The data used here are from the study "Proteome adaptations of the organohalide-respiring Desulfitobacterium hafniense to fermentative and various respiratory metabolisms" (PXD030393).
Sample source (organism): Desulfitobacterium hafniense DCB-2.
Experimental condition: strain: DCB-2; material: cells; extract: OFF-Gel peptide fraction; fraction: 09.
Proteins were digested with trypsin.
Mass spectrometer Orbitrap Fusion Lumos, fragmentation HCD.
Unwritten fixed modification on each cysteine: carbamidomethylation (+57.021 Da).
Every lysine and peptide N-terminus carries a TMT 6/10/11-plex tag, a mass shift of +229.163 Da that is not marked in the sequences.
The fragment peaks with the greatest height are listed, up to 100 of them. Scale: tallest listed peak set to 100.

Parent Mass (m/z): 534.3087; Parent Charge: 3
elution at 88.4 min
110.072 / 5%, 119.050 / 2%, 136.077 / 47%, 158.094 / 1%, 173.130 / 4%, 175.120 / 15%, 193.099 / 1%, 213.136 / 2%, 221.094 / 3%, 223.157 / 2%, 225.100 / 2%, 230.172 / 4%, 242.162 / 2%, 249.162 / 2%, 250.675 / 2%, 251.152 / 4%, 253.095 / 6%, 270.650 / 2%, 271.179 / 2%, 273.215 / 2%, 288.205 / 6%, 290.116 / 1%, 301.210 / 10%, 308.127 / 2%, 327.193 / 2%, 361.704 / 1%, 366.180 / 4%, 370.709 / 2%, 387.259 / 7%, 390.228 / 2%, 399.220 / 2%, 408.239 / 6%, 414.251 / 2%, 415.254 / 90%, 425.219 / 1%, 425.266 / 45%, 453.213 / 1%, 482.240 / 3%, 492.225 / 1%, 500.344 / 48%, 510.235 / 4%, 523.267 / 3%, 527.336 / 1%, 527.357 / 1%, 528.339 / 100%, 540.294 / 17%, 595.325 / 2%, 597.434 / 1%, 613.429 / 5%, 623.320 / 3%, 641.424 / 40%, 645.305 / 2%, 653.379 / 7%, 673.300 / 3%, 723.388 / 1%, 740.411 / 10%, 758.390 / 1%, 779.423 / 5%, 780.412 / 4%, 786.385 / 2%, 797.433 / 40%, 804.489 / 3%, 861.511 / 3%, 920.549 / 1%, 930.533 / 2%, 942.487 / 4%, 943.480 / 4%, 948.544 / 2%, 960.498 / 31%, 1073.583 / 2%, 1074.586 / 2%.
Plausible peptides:
- ANILYGSIDHLR 99%
Monoisotopic mass: 1599.8936 Da; Mass error: +6.7 ppm; Matched intensity: 94%; Source protein: Methionine import ATP-binding protein MetN (metN, Q24QI5); Protein positions: 291-302; Organism: Desulfitobacterium hafniense
What each peak is:
528.339 b3
415.254 b2
500.344 a3
136.077 immonium Y
425.266 y3
641.424 b4
797.433 y7
960.498 y8
540.294 y4
175.120 y1
740.411 y6
301.210 b1
387.259 a2
653.379 y5
288.205 y2
253.095 DH internal
408.239 y3-NH3
110.072 immonium H
779.423 y7-H2O
613.429 a4
943.480 y8-NH3
251.152 HL internal
780.412 y7-NH3
366.180 IDH internal
230.172 whole tag
942.487 y8-H2O
523.267 y4-NH3
861.511 b6
221.094 YG internal
804.489 b5
223.157 HL-CO internal
213.136 y3²⁺
399.220 y7²⁺
273.215 a1
370.709 y6²⁺
271.179 y2-NH3
1074.586 y9 13C
225.100 DH-CO internal
270.650 y4²⁺
948.544 b7
1073.583 y9
930.533 b7-H2O
308.127 YGS internal
327.193 y5²⁺
158.094 y1-NH3
290.116 YGS-H2O internal
193.099 YG-CO internal
453.213 SIDH internal
723.388 y6-NH3
920.549 a7
361.704 y6-H2O²⁺